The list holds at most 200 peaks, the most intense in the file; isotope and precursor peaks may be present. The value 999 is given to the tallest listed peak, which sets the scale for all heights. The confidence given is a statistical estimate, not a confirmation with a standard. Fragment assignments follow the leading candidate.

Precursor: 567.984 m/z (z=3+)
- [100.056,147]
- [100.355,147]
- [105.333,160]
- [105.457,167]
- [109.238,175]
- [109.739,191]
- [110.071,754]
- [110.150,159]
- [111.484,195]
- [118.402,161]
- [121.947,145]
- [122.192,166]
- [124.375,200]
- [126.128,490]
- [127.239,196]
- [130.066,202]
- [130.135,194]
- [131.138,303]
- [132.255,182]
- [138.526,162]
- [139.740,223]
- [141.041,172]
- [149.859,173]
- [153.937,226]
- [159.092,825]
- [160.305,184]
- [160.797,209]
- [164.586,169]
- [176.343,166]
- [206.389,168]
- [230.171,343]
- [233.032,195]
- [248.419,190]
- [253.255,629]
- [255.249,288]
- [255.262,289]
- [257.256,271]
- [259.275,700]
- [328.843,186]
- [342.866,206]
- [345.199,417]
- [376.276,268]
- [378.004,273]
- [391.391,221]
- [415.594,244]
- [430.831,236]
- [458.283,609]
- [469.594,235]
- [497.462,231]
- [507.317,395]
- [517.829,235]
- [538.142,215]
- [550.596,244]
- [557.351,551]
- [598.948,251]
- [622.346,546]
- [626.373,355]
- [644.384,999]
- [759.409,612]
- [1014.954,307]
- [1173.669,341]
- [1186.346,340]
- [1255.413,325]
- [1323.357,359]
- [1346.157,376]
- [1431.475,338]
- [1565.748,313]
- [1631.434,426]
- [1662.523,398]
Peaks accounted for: y(1) at 376.276 | y(2) at 507.317 | y(3) at 622.346 | y(4) at 759.409 | b(1) at 345.199 | b(2) at 458.283 | b(3) at 557.351 | b(4) at 644.384 | b(4)-H2O at 626.373 | imm(H) at 110.071 | imm(W) at 159.092 | tag ion at 230.171 | reporter ion at 126.128 | reporter ion at 130.135 | reporter ion at 131.138
Suggested sequence: (+229.16)-DLVSWIHDMK(+229.16) (0.99)
Mods: a TMT 6/10/11-plex tag on the N-terminus and a TMT 6/10/11-plex tag on K10; Elemental formula: C72[13C]8H126N16[15N]2O20S; Backbone bonds with an ion: 8 of 9; Taxon: Mytilus galloprovincialis; Measured neutral mass: 1700.930 Da

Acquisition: organism=Mytilus galloprovincialis. Experimental condition: run type: fraction series; material: hemocytes; tmt mix: 5 control and 5 Vibrio splendidus infected pools; fraction: high pH fraction 7. The protease here was trypsin. The instrument in this experiment was LTQ Orbitrap Elite.